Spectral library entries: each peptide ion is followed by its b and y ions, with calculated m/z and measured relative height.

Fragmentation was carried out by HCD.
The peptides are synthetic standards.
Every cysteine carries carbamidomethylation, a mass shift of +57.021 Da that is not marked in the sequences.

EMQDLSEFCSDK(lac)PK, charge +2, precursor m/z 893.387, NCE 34
147.113|30 y1+; 244.166|100 y2+; 261.090|15 b2+; 444.282|62 y3+;
504.176|26 b4+; 559.309|14 y4+; 646.341|42 y5+

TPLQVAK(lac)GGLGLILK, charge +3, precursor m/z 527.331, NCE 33
147.113|26 y1+; 199.108|9 b2+; 260.197|32 y2+; 312.192|13 b3+;
373.281|13 y3+; 440.250|50 b4+; 485.818|12 y9++; 486.365|11 y4+;
539.319|52 b5+; 543.386|73 y5+; 610.356|48 b6+; 656.471|20 y6+;
713.492|32 y7+; 770.513|100 y8+; 924.515|11 b9+; 970.630|11 y9+

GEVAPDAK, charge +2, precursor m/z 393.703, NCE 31
147.113|9 y1+; 187.071|81 b2+; 215.618|4 y4++; 218.150|53 y2+;
251.137|5 y5++; 286.140|22 b3+; 300.671|3 y6++; 333.177|8 y3+;
357.177|4 b4+; 430.230|96 y4+; 454.230|5 b5+; 501.267|80 y5+;
569.257|1 b6+; 600.335|100 y6+; 640.294|1 b7+